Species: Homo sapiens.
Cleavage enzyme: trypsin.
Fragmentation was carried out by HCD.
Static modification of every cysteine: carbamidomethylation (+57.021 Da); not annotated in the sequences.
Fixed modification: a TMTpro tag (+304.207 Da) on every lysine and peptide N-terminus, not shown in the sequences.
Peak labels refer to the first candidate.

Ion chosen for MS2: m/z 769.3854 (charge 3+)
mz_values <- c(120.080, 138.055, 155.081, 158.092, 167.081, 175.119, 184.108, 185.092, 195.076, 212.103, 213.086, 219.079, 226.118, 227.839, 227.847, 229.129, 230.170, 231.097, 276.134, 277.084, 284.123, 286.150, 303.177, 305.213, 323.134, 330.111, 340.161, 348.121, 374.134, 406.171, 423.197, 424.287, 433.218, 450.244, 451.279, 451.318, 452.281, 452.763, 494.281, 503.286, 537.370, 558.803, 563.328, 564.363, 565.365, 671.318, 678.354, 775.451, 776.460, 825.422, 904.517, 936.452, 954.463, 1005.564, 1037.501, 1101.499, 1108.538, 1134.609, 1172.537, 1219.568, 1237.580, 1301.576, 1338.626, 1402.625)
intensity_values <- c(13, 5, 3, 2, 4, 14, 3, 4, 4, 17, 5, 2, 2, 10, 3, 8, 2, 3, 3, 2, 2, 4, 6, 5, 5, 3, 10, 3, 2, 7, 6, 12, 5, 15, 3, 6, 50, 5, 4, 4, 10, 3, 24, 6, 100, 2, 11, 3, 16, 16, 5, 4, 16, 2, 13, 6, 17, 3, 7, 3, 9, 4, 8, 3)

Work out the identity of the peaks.
immonium F 120.080
y1-NH3 158.092
y1 175.119
int PN-CO 184.108
int PN 212.103
int TE-H2O 213.086
int AM[Oxidation] 219.079
int TE 231.097
int FQ 276.134
int M[Oxidation]E 277.084
y2-NH3 286.150
y2 303.177
cleaved tag 305.213
int EAM[Oxidation]-H2O 330.111
int PNQ 340.161
int EAM[Oxidation] 348.121
a1 424.287
y3-NH3 433.218
y3 450.244
b1 452.281
a2 537.370
y4 563.328
b2 565.365
y5 678.354
b4 776.460
y6 825.422
b5 904.517
y7-H2O 936.452
y7 954.463
b6 1005.564
y8-CH4SO 1037.501
y8 1101.499
y9-CH4SO 1108.538
b7 1134.609
y9 1172.537
y10-CH4SO 1237.580
y10 1301.576
y11-CH4SO 1338.626
y11 1402.625

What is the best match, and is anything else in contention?
FIPNQTEAM[Oxidation]EFDIFQR (confidence 99%)

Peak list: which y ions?
y1, y2, y3, y4, y5, y6, y7, y8, y9, y10 and y11.

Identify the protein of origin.
Band 4.1-like protein 4B (EPB41L4B, Q9H329), residues 231 to 246.